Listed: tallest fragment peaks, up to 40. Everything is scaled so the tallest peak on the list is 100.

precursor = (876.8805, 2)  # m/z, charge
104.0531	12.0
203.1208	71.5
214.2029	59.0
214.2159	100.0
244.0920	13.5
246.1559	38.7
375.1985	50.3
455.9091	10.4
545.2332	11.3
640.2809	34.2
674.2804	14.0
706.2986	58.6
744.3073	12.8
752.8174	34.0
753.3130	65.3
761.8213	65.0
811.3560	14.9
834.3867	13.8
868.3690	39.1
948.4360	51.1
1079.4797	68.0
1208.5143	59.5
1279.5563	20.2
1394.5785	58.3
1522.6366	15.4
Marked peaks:
imm. M: 104.0531
a2+: 203.1208
internal QD: 244.0920
y2+: 246.1559
y3+: 375.1985
b5+: 545.2332
y11++: 640.2809
b6+: 674.2804
y6+: 706.2986
y13-H2O++: 752.8174
y13-NH3++: 753.3130
y13++: 761.8213
y14++: 811.3560
y7+: 834.3867
precursor-NH3++: 868.3690
y8+: 948.4360
y9+: 1079.4797
y10+: 1208.5143
y11+: 1279.5563
y12+: 1394.5785
y13+: 1522.6366
Rank 1: MVQDAEMNKSEDEAR (confidence 0.99)
Theoretical neutral mass: 1751.7454 Da | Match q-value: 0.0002 | Precursor neutral mass: 1751.746 Da | Order not fixed by the main ion series: S10-D12, A14-R15

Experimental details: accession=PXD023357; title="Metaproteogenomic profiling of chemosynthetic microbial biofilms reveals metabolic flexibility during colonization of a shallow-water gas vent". Experimental condition: organism: microbial mat metagenome (Epsilon- and Gammaproteobacteria); material: filamentous microbial biofilm; setting: shallow-water marine gas vent, about 3 m depth; extract: total protein, Laemmli buffer and urea, in-gel trypsin digest; method: label-free nanoLC-MS/MS, C18, Q Exactive HF, data-dependent acquisition. The digestion used trypsin.